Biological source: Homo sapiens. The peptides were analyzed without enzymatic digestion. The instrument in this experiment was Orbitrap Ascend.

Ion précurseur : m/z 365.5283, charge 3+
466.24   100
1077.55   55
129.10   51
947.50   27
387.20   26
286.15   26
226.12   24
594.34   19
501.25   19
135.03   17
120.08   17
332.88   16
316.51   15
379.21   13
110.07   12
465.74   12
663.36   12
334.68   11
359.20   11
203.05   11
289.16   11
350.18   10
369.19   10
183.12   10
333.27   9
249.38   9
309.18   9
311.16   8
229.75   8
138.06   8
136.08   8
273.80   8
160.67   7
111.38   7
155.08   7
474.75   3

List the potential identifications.
RETNKSRGF
Est. probability: 0.99

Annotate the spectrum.
y4 (466.24), b3 (387.20), b2 (286.15), y5 (594.34), b4 (501.25), immonium F (120.08), y3 (379.21), a3 (359.20), y5-NH3++ (289.16), b6-NH3++ (350.18), b3-H2O (369.19)

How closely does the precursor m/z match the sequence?
The mass error is +0.2 ppm, as the calculated m/z is 365.5282.

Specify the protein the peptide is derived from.
RNA-binding motif protein, X chromosome (RBMX, P38159), residues 43 to 51; number of other genes with the same peptide: 2.

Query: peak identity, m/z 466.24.
What appears at m/z 466.24 is y4, namely the last 4 residues (SRGF), charge 1+.